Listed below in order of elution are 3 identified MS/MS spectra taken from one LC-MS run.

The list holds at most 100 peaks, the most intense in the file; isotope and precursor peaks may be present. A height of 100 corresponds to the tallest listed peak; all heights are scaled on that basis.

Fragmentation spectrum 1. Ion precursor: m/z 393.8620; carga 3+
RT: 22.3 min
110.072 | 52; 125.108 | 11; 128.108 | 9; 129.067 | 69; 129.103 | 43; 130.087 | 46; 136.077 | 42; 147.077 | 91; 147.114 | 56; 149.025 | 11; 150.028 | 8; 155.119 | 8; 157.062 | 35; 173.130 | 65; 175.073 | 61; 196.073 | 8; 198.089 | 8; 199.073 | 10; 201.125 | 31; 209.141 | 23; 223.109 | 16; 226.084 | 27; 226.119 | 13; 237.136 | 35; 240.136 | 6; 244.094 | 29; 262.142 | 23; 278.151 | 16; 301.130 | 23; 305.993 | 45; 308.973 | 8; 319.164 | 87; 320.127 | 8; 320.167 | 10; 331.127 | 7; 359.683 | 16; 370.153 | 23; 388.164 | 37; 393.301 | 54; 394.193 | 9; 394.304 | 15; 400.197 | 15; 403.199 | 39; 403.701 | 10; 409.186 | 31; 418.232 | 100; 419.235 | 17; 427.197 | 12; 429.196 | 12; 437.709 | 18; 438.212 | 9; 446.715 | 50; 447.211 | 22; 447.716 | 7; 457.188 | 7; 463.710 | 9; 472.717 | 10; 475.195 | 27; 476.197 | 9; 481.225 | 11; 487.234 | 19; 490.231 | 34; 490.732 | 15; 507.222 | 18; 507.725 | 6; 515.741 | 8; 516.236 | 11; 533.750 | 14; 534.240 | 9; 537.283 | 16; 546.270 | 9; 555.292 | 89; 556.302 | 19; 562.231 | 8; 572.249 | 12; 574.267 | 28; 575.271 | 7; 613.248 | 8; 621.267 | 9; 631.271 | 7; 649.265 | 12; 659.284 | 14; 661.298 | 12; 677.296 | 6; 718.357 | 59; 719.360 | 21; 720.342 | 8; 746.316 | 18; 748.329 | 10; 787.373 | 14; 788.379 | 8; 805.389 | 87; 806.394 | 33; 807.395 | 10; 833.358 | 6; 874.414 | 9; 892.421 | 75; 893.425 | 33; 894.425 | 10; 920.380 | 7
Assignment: ISSSSYHVGDK
Confidence: very strong
Species: Homo sapiens
Annotation:
* 147.114 = y1 +K
* 262.142 = y2 +D
* 319.164 = y3 +G
* 418.232 = y4 +V
* 555.292 = y5 +H
* 278.151 = y5^2+
* 718.357 = y6 +Y
* 359.683 = y6^2+
* 805.389 = y7 +S
* 403.199 = y7^2+
* 892.421 = y8 +S
* 446.715 = y8^2+
* 490.231 = y9^2+ +S
* 533.750 = y10^2+ +S
* 201.125 = b2 +IS
* 129.103 = y1-H2O
* 130.087 = y1-NH3
* 537.283 = y5-H2O
* 787.373 = y7-H2O
* 874.414 = y8-H2O
* 437.709 = y8-H2O^2+
* 481.225 = y9-H2O^2+
* 173.130 = a2
* 147.077 = int. SS-CO
* 157.062 = int. SS-H2O
* 175.073 = int. SS
* 209.141 = int. HV-CO
* 237.136 = int. HV
* 301.130 = int. YH
* 370.153 = int. SYH-H2O
* 388.164 = int. SYH
* 409.186 = int. HVGD
* 475.195 = int. SSYH
* 487.234 = int. SYHV
* 110.072 = imm(H)
* 136.077 = imm(Y)
* 320.167 = y3 13C
* 403.701 = y7^2+ 13C
* 419.235 = y4 13C
* 438.212 = y8-H2O^2+ 13C
* 476.197 = int. SSYH 13C
* 490.732 = y9^2+ 13C
* 719.360 = y6 13C
* 788.379 = y7-H2O 13C
* 806.394 = y7 13C
* 807.395 = y7 13C2
* 893.425 = y8 13C
* 894.425 = y8 13C2

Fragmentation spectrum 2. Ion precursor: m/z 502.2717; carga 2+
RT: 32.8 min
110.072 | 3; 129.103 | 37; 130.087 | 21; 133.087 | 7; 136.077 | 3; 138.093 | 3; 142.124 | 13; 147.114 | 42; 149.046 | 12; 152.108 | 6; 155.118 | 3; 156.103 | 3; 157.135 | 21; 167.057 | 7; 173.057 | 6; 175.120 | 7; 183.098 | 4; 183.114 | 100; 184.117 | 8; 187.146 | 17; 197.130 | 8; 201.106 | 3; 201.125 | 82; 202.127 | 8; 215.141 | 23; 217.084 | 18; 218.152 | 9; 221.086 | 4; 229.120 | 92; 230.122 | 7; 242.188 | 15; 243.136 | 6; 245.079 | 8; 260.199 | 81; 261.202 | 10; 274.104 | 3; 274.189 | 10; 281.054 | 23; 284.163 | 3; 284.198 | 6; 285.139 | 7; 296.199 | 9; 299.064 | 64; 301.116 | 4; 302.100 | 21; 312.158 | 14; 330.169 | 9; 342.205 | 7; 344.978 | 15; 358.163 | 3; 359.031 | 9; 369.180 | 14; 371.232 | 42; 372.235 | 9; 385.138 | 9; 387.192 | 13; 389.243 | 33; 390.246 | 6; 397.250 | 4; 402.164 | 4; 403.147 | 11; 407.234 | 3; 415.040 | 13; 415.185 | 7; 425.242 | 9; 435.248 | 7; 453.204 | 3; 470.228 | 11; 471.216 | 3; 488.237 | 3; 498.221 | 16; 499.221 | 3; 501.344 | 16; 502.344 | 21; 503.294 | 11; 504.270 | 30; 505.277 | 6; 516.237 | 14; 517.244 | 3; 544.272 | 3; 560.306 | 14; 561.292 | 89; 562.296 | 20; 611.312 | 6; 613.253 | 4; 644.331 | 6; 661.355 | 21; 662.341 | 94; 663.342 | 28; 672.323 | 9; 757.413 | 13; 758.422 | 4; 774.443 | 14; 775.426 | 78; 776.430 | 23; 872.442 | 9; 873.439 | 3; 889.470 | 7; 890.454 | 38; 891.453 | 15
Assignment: LDLTGN[Deamidated]EIK
Confidence: very strong
Species: Homo sapiens
Annotation:
* 147.114 = y1 +K
* 260.199 = y2 +I
* 389.243 = y3 +E
* 504.270 = y4 +N[Deamidated]
* 561.292 = y5 +G
* 662.341 = y6 +T
* 775.426 = y7 +L
* 890.454 = y8 +D
* 229.120 = b2 +LD
* 342.205 = b3 +L
* 129.103 = y1-H2O
* 130.087 = y1-NH3
* 242.188 = y2-H2O
* 371.232 = y3-H2O
* 644.331 = y6-H2O
* 757.413 = y7-H2O
* 872.442 = y8-H2O
* 425.242 = b4-H2O
* 201.125 = a2
* 173.057 = int. GN[Deamidated]
* 187.146 = int. LT-CO
* 197.130 = int. LT-H2O
* 215.141 = int. LT
* 217.084 = int. N[Deamidated]E-CO
* 243.136 = int. EI
* 245.079 = int. N[Deamidated]E
* 274.104 = int. TGN[Deamidated]
* 302.100 = int. GN[Deamidated]E
* 312.158 = int. DLT-H2O
* 330.169 = int. DLT
* 358.163 = int. N[Deamidated]EI
* 387.192 = int. DLTG
* 403.147 = int. TGN[Deamidated]E
* 415.185 = int. GN[Deamidated]EI
* 202.127 = a2 13C
* 230.122 = b2 13C
* 261.202 = y2 13C
* 372.235 = y3-H2O 13C
* 390.246 = y3 13C
* 505.277 = y4 13C
* 562.296 = y5 13C
* 663.342 = y6 13C
* 758.422 = y7-H2O 13C
* 776.430 = y7 13C
* 873.439 = y8-H2O 13C
* 891.453 = y8 13C

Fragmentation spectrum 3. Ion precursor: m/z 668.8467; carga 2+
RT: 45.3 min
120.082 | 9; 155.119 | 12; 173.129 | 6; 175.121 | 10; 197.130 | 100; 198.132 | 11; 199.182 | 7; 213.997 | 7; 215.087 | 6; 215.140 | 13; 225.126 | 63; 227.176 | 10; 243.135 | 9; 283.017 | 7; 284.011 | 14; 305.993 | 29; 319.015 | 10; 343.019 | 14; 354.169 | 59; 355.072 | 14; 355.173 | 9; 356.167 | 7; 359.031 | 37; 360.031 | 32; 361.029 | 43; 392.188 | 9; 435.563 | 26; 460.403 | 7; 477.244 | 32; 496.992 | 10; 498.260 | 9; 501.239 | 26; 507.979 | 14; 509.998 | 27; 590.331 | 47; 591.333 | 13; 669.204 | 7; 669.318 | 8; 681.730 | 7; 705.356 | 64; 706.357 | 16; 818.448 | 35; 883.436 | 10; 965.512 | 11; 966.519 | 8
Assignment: [Acetyl]-SLEFLDLSTNR
Confidence: very strong
Species: Homo sapiens
Annotation:
* 175.121 = y1 +R
* 477.244 = y4 +STN
* 590.331 = y5 +L
* 705.356 = y6 +D
* 818.448 = y7 +L
* 965.512 = y8 +F
* 243.135 = b2 +[Acetyl]-SL
* 225.126 = b2-H2O
* 354.169 = b3-H2O
* 501.239 = b4-H2O
* 215.140 = a2
* 120.082 = imm(F)
* 355.173 = b3-H2O 13C
* 591.333 = y5 13C
* 706.357 = y6 13C
* 966.519 = y8 13C

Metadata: The sample was sourced from Homo sapiens. Cleaved with trypsin. The technique used to fragment the peptides was HCD.